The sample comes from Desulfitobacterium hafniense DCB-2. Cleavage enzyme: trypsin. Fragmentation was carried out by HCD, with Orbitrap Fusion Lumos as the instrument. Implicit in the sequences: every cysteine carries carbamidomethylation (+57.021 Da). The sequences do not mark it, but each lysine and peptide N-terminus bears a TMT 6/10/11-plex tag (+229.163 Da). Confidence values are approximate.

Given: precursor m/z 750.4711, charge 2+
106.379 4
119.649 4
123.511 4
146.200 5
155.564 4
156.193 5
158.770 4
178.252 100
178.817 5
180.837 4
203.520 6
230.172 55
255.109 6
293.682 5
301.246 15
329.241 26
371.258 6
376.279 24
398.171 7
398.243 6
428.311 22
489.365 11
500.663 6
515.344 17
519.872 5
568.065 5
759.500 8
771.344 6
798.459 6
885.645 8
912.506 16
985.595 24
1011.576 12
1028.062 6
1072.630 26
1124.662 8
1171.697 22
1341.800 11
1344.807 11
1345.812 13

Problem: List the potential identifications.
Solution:
1) VVSPEGNVLK: near certain, 99%

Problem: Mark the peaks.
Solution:
cleaved tag: 230.172
a1: 301.246
b1: 329.241
y1: 376.279
int(PEGN): 398.171
b2: 428.311
y2: 489.365
b3: 515.344
y5: 759.500
b6: 798.459
b7: 912.506
y7: 985.595
b8: 1011.576
y8: 1072.630
b9: 1124.662
y9: 1171.697